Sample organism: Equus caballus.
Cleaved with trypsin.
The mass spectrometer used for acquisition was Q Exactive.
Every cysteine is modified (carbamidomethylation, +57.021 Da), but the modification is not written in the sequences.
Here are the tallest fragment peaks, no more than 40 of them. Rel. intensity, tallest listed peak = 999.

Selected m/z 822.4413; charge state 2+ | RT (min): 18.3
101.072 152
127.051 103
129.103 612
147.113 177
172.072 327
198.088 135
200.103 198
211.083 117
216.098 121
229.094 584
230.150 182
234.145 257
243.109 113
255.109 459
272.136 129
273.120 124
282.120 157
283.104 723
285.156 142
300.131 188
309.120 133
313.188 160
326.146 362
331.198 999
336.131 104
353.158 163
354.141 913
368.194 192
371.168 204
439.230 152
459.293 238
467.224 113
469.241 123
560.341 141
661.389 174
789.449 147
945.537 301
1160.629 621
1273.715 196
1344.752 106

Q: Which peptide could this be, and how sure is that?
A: GNGAAISQGVQTTKPSK, probability 98%

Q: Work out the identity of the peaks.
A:
101.072 Imm-Q
129.103 y1-H2O
147.113 y1
172.072 b2
198.088 SQ-H2O internal
200.103 GAA internal
211.083 b3-H2O
216.098 SQ internal
229.094 b3
230.150 TK internal
234.145 y2
243.109 NGA internal
255.109 SQG-H2O internal
272.136 a4
273.120 SQG internal
282.120 b4-H2O
283.104 b4-NH3
285.156 QGV internal
300.131 b4
313.188 y3-H2O
331.198 y3
353.158 b5-H2O
354.141 b5-NH3
371.168 b5
459.293 y4
467.224 b6-NH3
560.341 y5
661.389 y6
789.449 y7
945.537 y9
1160.629 y11
1273.715 y12
1344.752 y13

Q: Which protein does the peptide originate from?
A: Immmunoglobulin lambda light chain variable region (IGL, A0A0A1E3W4), residues 173 to 189.

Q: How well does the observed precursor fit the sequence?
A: Theory gives m/z 822.4392; the error is then +2.6 ppm.

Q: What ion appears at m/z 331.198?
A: The ion at m/z 331.198 is y3, corresponding to the last 3 residues (PSK), charge 1+.

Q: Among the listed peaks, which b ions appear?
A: b2, b3, b4 and b5.